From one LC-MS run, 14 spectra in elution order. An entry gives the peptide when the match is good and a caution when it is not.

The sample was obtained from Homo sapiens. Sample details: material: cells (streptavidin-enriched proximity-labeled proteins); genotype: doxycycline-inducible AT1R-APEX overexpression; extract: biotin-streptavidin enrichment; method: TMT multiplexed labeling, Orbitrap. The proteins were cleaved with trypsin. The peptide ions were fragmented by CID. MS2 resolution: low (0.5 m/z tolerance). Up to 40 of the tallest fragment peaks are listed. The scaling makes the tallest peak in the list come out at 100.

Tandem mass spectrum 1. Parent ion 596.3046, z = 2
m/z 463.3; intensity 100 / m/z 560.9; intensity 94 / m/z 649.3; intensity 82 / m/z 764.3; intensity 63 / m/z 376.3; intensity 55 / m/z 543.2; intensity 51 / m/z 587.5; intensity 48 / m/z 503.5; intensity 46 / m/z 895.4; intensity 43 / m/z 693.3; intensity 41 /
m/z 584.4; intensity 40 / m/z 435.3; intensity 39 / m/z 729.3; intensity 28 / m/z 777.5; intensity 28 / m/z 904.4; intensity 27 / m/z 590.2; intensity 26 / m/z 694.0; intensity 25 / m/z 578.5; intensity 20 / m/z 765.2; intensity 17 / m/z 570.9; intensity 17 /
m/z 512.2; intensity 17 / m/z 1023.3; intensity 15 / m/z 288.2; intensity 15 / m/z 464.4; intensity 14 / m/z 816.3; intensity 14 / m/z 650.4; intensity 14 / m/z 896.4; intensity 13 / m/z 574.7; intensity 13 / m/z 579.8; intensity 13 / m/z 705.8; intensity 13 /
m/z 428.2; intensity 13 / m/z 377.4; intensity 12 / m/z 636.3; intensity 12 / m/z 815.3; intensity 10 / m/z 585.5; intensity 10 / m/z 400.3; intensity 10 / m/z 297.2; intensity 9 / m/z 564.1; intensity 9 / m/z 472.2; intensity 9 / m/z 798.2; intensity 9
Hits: {"APQMDWSK[+229.1629]": "99%"}
Intensity explained: 63%
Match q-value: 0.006
Protein match: Na(+)/H(+) exchange regulatory cofactor NHE-RF1 (NHERF1, O14745)
Species: Homo sapiens
Neutral mass: 1190.595 Da
Order not shown by the fragments: none
Peaks accounted for: 297.2: b3, 376.3: y1, 377.4: y1+i, 428.2: b4, 463.3: y2, 464.4: y2+i, 512.2: y6(2+), 543.2: b5, 560.9: y7(2+), 587.5: precursor-H2O(2+), 649.3: y3, 650.4: y3+i, 729.3: b6, 764.3: y4, 765.2: y4+i, 798.2: b7-H2O, 816.3: b7, 895.4: y5, 896.4: y5+i, 1023.3: y6

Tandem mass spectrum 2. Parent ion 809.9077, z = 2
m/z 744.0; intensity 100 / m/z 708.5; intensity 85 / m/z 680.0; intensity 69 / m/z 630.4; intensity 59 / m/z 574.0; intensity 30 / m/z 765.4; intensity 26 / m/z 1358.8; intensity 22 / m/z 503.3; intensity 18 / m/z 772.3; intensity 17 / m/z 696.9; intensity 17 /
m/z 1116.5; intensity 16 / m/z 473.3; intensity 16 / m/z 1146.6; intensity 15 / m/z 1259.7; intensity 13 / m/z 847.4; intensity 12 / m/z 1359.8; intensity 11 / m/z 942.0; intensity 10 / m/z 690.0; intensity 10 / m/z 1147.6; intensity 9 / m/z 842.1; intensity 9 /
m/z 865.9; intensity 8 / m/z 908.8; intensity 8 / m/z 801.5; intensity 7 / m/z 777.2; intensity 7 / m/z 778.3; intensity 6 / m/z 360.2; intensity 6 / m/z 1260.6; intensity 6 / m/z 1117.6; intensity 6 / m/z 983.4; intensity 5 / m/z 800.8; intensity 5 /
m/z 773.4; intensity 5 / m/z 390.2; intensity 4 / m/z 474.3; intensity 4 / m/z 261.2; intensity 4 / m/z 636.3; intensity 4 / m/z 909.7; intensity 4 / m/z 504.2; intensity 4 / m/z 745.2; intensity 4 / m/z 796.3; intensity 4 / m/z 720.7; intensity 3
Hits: {"[+229.1629]-C[+57.0215]LPGDPNYLVGAN": "99%"}
Intensity explained: 29%
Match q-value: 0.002
Protein match: Tight junction protein 1 (TJP1, Q07157)
Species: Homo sapiens
Neutral mass: 1617.801 Da
Order not shown by the fragments: P3-D5, P6-N7, G11-N13
Peaks accounted for: 261.2: y3, 360.2: y4, 390.2: b1, 473.3: y5, 474.3: y5+i, 503.3: b2, 504.2: b2+i, 636.3: y6, 772.3: b5, 773.4: b5+i, 847.4: y8, 983.4: b7, 1116.5: y11, 1117.6: y11+i, 1146.6: b8, 1147.6: b8+i, 1259.7: b9, 1260.6: b9+i, 1358.8: b10, 1359.8: b10+i

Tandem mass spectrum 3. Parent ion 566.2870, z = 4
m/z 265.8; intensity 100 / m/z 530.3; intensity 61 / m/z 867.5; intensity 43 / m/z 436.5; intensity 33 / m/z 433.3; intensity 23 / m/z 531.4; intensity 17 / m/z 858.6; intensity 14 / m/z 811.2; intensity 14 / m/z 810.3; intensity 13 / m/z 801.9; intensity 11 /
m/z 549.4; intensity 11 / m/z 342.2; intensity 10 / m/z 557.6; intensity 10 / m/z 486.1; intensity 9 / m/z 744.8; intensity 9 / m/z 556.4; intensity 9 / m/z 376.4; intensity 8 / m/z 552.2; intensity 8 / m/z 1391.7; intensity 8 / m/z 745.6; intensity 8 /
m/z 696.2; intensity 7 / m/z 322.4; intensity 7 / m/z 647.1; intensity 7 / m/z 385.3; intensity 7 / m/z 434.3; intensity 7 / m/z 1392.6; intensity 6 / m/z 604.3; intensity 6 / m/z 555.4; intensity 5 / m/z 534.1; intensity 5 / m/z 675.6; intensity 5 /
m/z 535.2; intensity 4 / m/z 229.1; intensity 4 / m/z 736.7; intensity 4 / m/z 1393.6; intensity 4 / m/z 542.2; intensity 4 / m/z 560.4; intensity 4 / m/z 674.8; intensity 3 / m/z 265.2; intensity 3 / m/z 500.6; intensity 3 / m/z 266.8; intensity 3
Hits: {"SSPLGQNDNSEYVPMLPGK[+229.1629]": "90%"}
Intensity explained: 67%
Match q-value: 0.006
Protein match: Insulin receptor substrate 4 (IRS4, O14654)
Species: Homo sapiens
Neutral mass: 2261.119 Da
Order not shown by the fragments: S1-L4, G5-N9, E11-Y12
Peaks accounted for: 265.8: y3(2+), 322.4: y4(2+), 376.4: y1, 385.3: b4, 433.3: y2, 434.3: y2+i, 436.5: y6(2+), 486.1: y7(2+), 500.6: b10(2+), 530.3: y3, 531.4: y3+i, 552.2: b6-H2O, 556.4: b11-H2O(2+), 647.1: b12(2+), 675.6: y10(2+), 696.2: b13(2+), 744.8: b14(2+), 810.3: b15(2+), 1391.7: b13, 1392.6: b13+i

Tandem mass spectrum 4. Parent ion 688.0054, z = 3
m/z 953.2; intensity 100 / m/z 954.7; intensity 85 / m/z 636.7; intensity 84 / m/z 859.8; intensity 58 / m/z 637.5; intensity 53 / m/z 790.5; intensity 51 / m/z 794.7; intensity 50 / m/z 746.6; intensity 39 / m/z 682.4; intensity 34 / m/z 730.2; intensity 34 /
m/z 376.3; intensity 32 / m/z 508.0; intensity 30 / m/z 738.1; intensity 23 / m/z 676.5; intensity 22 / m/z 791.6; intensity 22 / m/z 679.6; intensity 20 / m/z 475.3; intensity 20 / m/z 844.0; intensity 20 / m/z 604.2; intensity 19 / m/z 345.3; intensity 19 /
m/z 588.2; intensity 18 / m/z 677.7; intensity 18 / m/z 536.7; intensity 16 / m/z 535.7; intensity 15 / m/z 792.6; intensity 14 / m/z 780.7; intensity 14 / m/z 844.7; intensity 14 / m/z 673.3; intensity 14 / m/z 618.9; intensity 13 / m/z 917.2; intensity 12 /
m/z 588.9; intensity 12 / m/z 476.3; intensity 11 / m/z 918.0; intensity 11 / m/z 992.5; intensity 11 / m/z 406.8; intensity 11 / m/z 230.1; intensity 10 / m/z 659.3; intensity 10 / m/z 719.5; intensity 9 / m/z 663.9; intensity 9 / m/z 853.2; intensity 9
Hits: {"[+229.1629]-DMQPSMESDMALVK[+229.1629] with a sodium ion in place of a proton (+21.982 Da) (unlocalised)": "90%"}
Protein match: Microtubule-associated protein 4 (MAP4, P27816)
Species: Homo sapiens
Neutral mass: 2060.994 Da
Peaks accounted for: 345.3: b1, 376.3: y1, 475.3: y2, 508.0: y7(2+), 604.2: b3, 636.7: b9(2+), 659.3: y4, 673.3: a4, 730.2: y11(2+), 738.1: b11(2+), 790.5: y5, 791.6: y5+i, 794.7: b12(2+), 844.0: b13(2+), 859.8: y13(2+)

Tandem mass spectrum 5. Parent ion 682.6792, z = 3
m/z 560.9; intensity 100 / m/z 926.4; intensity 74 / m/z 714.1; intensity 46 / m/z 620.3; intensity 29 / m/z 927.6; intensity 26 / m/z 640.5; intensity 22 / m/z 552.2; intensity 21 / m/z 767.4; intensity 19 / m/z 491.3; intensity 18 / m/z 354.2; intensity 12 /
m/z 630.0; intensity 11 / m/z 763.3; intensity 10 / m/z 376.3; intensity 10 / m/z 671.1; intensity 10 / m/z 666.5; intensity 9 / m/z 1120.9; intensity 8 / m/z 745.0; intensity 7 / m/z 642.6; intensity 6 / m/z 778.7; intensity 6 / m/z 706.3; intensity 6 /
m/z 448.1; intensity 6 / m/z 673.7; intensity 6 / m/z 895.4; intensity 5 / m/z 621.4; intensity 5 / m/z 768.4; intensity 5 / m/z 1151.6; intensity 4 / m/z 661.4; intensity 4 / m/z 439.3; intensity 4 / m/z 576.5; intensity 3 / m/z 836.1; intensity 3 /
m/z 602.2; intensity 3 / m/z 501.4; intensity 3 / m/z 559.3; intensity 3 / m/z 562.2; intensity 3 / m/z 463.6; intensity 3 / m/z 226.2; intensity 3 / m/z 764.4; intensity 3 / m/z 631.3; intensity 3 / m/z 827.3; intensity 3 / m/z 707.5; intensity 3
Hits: {"[+229.1629]-DDVFGYPQQFEDK[+229.1629]": "99%"}
Intensity explained: 83%
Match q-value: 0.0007
Protein match: Ubiquitin carboxyl-terminal hydrolase 9X (USP9X, Q93008)
Species: Homo sapiens
Neutral mass: 2045.016 Da
Order not shown by the fragments: D1-V3, P7-Q8
Peaks accounted for: 376.3: y1, 463.6: b6(2+), 491.3: y2, 552.2: y7-NH3(2+) or y7-H2O(2+), 559.3: b3, 560.9: y7(2+), 576.5: b8(2+), 602.2: y3-H2O, 620.3: y3, 621.4: y3+i, 631.3: b9-H2O(2+), 640.5: b9(2+), 642.6: y8(2+), 671.1: y9(2+), 706.3: b4, 707.5: b4+i, 714.1: b10(2+), 763.3: b5, 764.4: b5+i, 767.4: y4, 768.4: y4+i, 895.4: y5, 926.4: b6, 927.6: b6+i, 1151.6: b8

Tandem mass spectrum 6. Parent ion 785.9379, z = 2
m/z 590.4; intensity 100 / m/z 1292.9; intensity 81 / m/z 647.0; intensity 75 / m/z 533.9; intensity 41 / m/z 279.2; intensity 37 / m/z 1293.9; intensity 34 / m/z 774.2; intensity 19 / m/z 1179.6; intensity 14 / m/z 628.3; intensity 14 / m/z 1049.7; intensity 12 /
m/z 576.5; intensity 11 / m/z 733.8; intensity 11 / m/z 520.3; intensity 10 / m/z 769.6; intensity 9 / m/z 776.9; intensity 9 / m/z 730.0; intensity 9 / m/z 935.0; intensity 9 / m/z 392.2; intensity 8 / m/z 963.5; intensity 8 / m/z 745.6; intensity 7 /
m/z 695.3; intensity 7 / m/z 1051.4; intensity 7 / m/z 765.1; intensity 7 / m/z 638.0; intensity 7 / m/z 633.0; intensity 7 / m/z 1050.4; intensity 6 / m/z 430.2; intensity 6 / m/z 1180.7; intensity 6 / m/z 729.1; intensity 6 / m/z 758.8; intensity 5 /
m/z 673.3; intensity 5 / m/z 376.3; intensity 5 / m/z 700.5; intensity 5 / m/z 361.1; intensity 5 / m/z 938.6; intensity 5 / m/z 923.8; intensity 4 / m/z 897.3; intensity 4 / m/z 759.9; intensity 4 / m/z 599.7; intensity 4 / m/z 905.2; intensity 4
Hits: {"[+229.1629]-THLIQEDILPY": "65%"}
Neutral mass: 1569.861 Da
Peaks accounted for: 279.2: y2, 392.2: y3, 533.9: b7(2+), 590.4: b8(2+), 647.0: b9(2+), 776.9: precursor-H2O(2+), 1049.7: b7-NH3, 1179.6: b8, 1180.7: b8+i, 1292.9: b9, 1293.9: b9+i

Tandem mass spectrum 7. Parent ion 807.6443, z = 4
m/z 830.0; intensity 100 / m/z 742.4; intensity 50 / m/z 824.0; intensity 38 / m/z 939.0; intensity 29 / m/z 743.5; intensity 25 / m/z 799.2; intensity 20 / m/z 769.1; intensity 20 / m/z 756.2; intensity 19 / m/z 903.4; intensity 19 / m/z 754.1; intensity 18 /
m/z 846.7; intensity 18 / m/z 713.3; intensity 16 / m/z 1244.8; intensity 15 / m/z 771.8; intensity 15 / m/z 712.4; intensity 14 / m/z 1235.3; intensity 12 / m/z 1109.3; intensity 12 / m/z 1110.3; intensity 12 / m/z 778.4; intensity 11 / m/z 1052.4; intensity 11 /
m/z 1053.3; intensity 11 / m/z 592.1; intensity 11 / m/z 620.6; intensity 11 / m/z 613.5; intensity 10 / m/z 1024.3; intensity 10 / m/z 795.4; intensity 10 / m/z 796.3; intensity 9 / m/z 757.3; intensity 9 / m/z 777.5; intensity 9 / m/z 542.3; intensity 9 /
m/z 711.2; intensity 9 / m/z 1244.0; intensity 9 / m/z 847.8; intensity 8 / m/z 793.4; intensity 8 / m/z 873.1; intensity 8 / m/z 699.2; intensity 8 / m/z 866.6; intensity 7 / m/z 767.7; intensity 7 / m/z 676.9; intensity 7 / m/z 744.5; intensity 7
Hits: {"[+229.1629]-GLAAAEPTANGGLALASIEDQGAAAGGYC[+57.0215]GSR and a sodium ion in place of a proton (+21.982 Da), position not fixed by the fragments": "40%"}
Neutral mass: 3226.548 Da
Peaks accounted for: 542.3: b4, 613.5: b5, 676.9: b13(2+), 699.2: y6, 742.4: b6, 743.5: b6+i, 756.2: y7, 757.3: y7+i, 767.7: y15(2+), 795.4: b16-H2O(2+), 846.7: y17(2+), 1052.4: y22(2+), 1109.3: y23(2+), 1244.0: y26(2+)

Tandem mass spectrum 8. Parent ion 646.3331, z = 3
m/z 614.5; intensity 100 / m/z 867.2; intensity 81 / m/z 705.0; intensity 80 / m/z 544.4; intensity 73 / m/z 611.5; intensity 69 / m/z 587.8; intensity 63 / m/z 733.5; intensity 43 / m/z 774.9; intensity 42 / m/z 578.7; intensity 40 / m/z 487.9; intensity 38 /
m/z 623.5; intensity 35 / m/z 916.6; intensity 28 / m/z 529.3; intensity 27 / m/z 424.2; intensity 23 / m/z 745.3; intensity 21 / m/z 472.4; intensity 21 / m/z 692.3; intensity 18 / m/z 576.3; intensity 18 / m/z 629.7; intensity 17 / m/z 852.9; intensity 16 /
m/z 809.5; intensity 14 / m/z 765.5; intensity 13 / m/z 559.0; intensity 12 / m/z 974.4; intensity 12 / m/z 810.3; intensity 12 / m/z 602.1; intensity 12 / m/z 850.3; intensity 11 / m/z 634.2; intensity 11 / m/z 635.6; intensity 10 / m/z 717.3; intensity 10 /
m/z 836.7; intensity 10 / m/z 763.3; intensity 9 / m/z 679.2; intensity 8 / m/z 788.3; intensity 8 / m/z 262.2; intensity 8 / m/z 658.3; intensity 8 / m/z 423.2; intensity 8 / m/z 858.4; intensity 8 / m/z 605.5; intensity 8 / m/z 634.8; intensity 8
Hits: {"[+229.1629]-DFPGAAGEISAYGPGLVS": "90%"}
Intensity explained: 68%
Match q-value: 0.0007
Protein match: Band 4.1-like protein 2 (EPB41L2, O43491)
Species: Homo sapiens
Neutral mass: 1935.977 Da
Order not shown by the fragments: D1-A5, G7-E8, P14-L16
Peaks accounted for: 472.4: y5, 487.9: b8(2+), 529.3: y6, 544.4: b9(2+), 578.7: b10-H2O(2+), 587.8: b10(2+), 614.5: b11-H2O(2+), 623.5: b11(2+), 692.3: y7, 705.0: b12(2+), 717.3: b5, 733.5: b13(2+), 745.3: y8-H2O, 763.3: y8, 788.3: b6, 850.3: y9, 867.2: b16(2+), 916.6: b17(2+), 974.4: b8

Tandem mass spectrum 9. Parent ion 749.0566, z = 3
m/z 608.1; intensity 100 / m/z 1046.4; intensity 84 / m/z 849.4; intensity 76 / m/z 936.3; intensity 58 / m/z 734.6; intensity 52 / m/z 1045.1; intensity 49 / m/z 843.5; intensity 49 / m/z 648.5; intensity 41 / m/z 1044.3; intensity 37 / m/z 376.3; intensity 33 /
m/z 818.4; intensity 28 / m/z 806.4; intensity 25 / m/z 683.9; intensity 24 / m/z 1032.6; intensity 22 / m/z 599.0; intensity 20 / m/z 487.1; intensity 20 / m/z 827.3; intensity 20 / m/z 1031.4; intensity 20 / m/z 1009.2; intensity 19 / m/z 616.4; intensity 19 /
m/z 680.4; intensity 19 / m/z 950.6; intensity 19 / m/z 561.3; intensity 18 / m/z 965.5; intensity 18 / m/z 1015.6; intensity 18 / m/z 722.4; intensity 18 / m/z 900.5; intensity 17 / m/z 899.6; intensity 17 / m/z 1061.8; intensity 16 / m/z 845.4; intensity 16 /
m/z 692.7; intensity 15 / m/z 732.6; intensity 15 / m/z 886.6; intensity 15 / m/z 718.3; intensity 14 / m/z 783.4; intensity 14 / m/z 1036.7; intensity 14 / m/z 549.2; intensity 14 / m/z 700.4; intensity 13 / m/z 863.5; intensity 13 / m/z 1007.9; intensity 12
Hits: {"[+229.1629]-SMTPAQADLEFLENAK[+229.1629] + a sodium ion in place of a proton (+21.982 Da) (site open)": "40%"}
Neutral mass: 2244.148 Da
Peaks accounted for: 376.3: y1, 549.2: b3, 561.3: y3, 599.0: y8-H2O(2+), 608.1: y8(2+), 648.5: b10(2+), 845.4: b6, 849.4: y13(2+), 899.6: y14(2+), 950.6: y6, 1031.4: b8

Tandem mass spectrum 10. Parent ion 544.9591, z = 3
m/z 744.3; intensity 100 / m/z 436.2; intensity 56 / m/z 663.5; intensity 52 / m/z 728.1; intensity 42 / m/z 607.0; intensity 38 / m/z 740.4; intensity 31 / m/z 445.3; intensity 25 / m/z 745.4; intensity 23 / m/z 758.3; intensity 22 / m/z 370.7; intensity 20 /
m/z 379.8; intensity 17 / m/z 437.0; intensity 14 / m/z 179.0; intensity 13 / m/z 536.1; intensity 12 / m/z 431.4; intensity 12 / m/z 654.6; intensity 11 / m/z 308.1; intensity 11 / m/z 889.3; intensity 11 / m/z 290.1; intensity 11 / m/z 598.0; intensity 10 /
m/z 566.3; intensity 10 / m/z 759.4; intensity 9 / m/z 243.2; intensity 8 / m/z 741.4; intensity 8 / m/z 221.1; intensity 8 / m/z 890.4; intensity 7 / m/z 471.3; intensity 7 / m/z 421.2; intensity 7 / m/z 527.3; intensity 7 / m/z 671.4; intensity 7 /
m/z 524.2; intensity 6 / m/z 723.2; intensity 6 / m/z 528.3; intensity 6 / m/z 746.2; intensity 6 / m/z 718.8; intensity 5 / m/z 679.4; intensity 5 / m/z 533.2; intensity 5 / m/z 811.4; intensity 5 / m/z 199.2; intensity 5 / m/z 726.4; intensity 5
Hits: {"[+229.1629]-VAAAESMPLLLEC[+57.0215]": "90%"}
Intensity explained: 84%
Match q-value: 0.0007
Protein match: Importin-5 (IPO5, O00410)
Species: Homo sapiens
Neutral mass: 1631.855 Da
Order not shown by the fragments: V1-A3, A4-E5, P8-L10
Peaks accounted for: 179.0: y1, 290.1: y2-H2O, 308.1: y2, 370.7: b6-H2O(2+), 379.8: b6(2+), 421.2: y3, 436.2: b7-H2O(2+), 445.3: b7(2+), 471.3: b3, 524.2: b4-H2O, 598.0: b10-H2O(2+), 607.0: b10(2+), 654.6: b11-H2O(2+), 663.5: b11(2+), 671.4: b5, 718.8: b12-H2O(2+), 726.4: y6-H2O, 728.1: b12(2+), 740.4: b6-H2O, 741.4: b6-H2O+i, 744.3: y6, 745.4: y6+i, 758.3: b6, 759.4: b6+i, 889.3: b7, 890.4: b7+i

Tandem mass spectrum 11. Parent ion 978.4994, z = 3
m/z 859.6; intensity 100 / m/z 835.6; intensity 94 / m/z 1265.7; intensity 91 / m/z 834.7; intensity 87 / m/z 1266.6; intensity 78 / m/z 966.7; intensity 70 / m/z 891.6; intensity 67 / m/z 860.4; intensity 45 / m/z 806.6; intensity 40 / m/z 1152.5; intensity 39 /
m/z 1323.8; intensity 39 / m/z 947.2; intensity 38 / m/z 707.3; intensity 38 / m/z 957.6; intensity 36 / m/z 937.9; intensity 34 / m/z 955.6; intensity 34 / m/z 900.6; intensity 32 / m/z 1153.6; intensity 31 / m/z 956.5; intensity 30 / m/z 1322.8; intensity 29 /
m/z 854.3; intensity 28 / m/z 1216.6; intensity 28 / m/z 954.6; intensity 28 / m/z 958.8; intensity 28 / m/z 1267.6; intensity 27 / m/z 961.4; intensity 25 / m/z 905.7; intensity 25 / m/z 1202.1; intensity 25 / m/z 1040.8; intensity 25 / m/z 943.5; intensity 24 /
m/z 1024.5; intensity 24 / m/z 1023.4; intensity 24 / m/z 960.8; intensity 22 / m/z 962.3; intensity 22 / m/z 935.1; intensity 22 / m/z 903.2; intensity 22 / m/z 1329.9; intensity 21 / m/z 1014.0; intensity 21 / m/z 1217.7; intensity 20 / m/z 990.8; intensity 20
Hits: {"[+229.1629]-SYSLDDLEIGPGQLSSSTFDSEK[+229.1629]": "90%"}
Intensity explained: 54%
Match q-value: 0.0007
Protein match: LIM domain and actin-binding protein 1 (LIMA1, Q9UHB6)
Species: Homo sapiens
Neutral mass: 2932.476 Da
Order not shown by the fragments: S1-L7, P11-Q13, D20-K23
Peaks accounted for: 707.3: y4, 806.6: y13(2+), 834.7: y14(2+), 854.3: y5, 859.6: b14(2+), 891.6: y15(2+), 903.2: b15(2+), 955.6: y6, 1023.4: b7, 1024.5: y7-H2O, 1040.8: b18(2+), 1152.5: b8, 1153.6: b8+i, 1216.6: y9, 1217.7: y9+i, 1265.7: b9, 1266.6: b9+i, 1322.8: b10, 1329.9: y10

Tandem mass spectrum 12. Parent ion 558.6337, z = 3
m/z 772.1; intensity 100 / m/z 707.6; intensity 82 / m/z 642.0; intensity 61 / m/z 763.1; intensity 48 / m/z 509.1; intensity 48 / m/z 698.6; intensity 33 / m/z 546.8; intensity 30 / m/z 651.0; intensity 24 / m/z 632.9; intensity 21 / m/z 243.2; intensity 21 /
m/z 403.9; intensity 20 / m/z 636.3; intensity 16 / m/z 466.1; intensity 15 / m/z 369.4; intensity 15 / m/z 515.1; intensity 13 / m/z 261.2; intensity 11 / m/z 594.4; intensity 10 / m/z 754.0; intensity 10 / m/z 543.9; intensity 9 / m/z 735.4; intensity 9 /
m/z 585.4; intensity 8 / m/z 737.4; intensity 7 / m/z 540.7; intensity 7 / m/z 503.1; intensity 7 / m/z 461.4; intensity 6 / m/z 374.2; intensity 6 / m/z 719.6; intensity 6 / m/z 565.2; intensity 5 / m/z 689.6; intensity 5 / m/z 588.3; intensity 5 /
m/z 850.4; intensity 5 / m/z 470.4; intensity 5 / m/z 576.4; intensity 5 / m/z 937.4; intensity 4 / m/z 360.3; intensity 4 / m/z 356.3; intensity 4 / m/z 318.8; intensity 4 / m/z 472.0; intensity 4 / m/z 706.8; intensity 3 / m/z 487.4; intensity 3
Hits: {"[+229.1629]-ATYATSDFTLLEL": "90%"}
Intensity explained: 73%
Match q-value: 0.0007
Protein match: Protease 1 (P15636)
Species: Achromobacter lyticus
Neutral mass: 1672.879 Da
Order not shown by the fragments: A1-Y3
Peaks accounted for: 243.2: y2-H2O, 261.2: y2, 356.3: y3-H2O, 369.4: b5(2+), 403.9: b6-H2O(2+), 461.4: b7-H2O(2+), 470.4: b7(2+), 487.4: y4, 543.9: b8(2+), 565.2: b3, 585.4: b9-H2O(2+), 588.3: y5, 594.4: b9(2+), 636.3: b4, 642.0: b10-H2O(2+), 651.0: b10(2+), 698.6: b11-H2O(2+), 707.6: b11(2+), 735.4: y6, 737.4: b5, 763.1: b12-H2O(2+), 772.1: b12(2+), 850.4: y7, 937.4: y8

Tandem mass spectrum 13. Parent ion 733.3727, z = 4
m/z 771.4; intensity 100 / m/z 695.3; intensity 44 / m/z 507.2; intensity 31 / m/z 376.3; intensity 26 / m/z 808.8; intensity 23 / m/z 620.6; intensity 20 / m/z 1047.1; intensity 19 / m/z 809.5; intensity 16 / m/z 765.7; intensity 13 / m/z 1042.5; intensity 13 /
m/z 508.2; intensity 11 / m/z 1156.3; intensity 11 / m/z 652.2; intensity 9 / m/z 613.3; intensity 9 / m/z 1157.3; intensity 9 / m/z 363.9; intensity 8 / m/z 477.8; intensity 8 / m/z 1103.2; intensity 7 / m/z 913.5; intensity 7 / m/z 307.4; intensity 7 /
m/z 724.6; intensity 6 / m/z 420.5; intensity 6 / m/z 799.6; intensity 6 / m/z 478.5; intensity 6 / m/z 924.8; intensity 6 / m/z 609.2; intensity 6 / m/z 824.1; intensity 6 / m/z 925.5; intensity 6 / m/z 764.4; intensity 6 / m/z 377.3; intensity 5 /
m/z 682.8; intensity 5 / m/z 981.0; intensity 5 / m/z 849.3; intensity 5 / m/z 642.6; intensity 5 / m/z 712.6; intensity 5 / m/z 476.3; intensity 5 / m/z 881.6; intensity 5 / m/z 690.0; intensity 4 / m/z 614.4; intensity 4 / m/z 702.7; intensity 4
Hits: {"[+229.1629]-FVHLLDQSDQDFQEELDLMK[+229.1629] with a sodium ion in place of a proton (+21.982 Da); the site is not settled": "90%"}
Protein match: Ras GTPase-activating-like protein IQGAP1 (IQGAP1, P46940)
Species: Homo sapiens
Neutral mass: 2929.462 Da
Peaks accounted for: 307.4: b3(2+), 363.9: b4(2+), 376.3: y1, 420.5: b5(2+), 476.3: b2, 477.8: b6(2+), 507.2: y2, 508.2: y2+i, 613.3: b3, 614.4: b3+i, 620.6: y3, 764.4: b11(2+), 824.1: y11(2+), 881.6: y12(2+), 924.8: y13(2+), 1042.5: b15(2+), 1103.2: y16(2+), 1156.3: b17(2+)

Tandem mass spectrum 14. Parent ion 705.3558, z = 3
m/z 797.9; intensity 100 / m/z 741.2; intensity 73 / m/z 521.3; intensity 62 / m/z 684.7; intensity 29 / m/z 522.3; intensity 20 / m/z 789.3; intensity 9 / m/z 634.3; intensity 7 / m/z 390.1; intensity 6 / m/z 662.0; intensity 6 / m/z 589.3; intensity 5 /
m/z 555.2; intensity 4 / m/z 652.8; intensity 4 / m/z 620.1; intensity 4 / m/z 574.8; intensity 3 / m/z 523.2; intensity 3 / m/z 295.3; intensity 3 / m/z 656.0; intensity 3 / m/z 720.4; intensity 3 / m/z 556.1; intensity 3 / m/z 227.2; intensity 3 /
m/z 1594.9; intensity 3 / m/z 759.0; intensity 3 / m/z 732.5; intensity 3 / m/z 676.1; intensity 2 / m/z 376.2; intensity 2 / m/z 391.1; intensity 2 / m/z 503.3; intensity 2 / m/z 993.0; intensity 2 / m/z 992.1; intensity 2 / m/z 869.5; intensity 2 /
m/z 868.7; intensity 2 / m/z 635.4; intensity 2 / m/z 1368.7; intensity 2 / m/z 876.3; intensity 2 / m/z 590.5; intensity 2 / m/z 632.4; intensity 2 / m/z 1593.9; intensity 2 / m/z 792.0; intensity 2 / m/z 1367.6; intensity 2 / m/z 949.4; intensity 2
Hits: {"[+229.1629]-VFIMDNC[+57.0215]EELIPEYL": "90%"}
Intensity explained: 57%
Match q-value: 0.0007
Protein match: Heat shock protein HSP 90-alpha (HSP90AA1, P07900)
Species: Homo sapiens
Neutral mass: 2113.046 Da
Order not shown by the fragments: V1-I3, D5-N6, P12-Y14
Peaks accounted for: 503.3: y4-H2O, 521.3: y4, 522.3: y4+i, 555.2: b7(2+), 589.3: b3, 590.5: b3+i, 634.3: y5, 635.4: y5+i, 684.7: b9(2+), 720.4: b4, 741.2: b10(2+), 789.3: b11-NH3(2+), 949.4: b6, 992.1: b14(2+), 1367.6: b9, 1593.9: b11